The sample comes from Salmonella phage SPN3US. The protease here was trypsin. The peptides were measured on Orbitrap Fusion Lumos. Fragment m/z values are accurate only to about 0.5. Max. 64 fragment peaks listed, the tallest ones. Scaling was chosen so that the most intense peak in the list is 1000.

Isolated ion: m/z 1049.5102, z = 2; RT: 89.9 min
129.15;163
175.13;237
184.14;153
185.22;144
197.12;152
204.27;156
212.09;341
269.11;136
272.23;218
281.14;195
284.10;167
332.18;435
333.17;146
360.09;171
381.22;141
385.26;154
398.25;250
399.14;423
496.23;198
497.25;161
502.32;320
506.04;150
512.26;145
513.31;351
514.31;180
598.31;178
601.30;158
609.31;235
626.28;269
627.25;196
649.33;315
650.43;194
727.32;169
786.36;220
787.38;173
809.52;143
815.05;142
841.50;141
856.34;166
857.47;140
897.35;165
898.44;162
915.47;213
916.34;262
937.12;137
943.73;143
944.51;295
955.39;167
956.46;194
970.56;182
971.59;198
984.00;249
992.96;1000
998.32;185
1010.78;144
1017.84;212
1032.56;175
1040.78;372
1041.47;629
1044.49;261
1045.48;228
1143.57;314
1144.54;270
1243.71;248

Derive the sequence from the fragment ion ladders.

Neutral mass 2097.006 Da (precursor m/z 1049.5102, 2+).

y ladder (C-terminus first), start = water + proton (19.018):
y2 204.27: +185.25 = maybe A + N, or G + K/Q; order not shown
y? 332.18: +127.91 = maybe K/Q, or A + G; order not shown
y? 502.32: +170.14 = maybe A + V, or G + L/I; order not shown
y? 649.33: +147.01 = F
y? 786.36: +137.03 = H
y? 915.47: +129.11 = E
y? 1044.49: +129.02 = E
y? 1143.57: +99.08 = V
Subtract the last y ion from the whole peptide (MH+): 954.44 = an unassigned stretch

Start at 1.007 (a proton) and follow the b series from the N-terminus:
b2 212.09: +211.08 = maybe N + P; order not shown
b3 269.11: +57.02 = G
b4 398.25: +129.14 = E
b5 513.31: +115.06 = D
b6 626.28: +112.97 = L/I
b7 727.32: +101.04 = T
b8 856.34: +129.02 = E
b9 955.39: +99.05 = V

Partial sequence: {211.08}GEDLTEVVEEHF{170.14}{127.91}{185.25}. Each L may be isoleucine.

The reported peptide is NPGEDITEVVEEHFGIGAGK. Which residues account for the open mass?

211.08 = NP (calculated 211.096)
170.14 = GI (calculated 170.106)
127.91 = GA (calculated 128.059)
185.25 = GK (calculated 185.116)
The whole peptide comes to 2097.001 Da, against 2097.006 measured.

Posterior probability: 99%
Assignments: a2 184.14 | y2 204.27 | b2 212.09 | b3 269.11 | y4 332.18 | b4-NH3 381.22 | b4 398.25 | b5-NH3 496.23 | y6 502.32 | b5 513.31 | a6 598.31 | b6-NH3 609.31 | b6 626.28 | y7 649.33 | b7 727.32 | y8 786.36 | b8 856.34 | y9 915.47 | b9 955.39 | y19^2 992.96 | precursor-H2O^2 1040.78 | precursor-NH3^2 1041.47 | y10 1044.49 | y11 1143.57 | y11 isotope 1144.54